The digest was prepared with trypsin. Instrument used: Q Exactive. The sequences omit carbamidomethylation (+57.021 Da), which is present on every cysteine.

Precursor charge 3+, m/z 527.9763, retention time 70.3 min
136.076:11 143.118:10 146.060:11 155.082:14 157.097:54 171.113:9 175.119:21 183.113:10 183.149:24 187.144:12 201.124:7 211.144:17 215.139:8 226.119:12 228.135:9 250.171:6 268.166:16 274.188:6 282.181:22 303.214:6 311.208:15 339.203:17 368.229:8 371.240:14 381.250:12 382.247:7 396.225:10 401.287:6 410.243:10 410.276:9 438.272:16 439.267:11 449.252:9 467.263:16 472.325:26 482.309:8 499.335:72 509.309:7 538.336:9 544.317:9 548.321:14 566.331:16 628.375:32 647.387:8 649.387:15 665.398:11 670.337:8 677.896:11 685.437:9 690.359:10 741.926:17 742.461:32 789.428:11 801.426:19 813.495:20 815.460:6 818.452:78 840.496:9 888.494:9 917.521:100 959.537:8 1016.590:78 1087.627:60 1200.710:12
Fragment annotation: 143.118 is internal AV-CO; 155.082 is internal GP; 157.097 is b2; 171.113 is internal AV; 183.149 is internal PL-CO; 211.144 is internal PL; 226.119 is internal AGP; 228.135 is b3; 250.171 is y4(2+); 268.166 is internal GPL; 282.181 is internal PLA; 303.214 is y2; 339.203 is internal AGPL; 381.250 is internal PLAV; 482.309 is y4-NH3; 499.335 is y4; 538.336 is a7; 544.317 is y9(2+); 548.321 is b7-H2O; 566.331 is b7; 628.375 is y5; 647.387 is b8-H2O; 649.387 is y11(2+); 665.398 is b8; 677.896 is y12(2+); 741.926 is y14(2+); 801.426 is y6-NH3; 818.452 is y6; 917.521 is y7; 1016.590 is y8; 1087.627 is y9; 1200.710 is y10
Match: VGAGPLAVVW[Trp->Kynurenin]EPVRK - 0.90
Chemical formula: C73H120N20O19
Mass error: +2.0 ppm
Cleavages seen: 12 of 14
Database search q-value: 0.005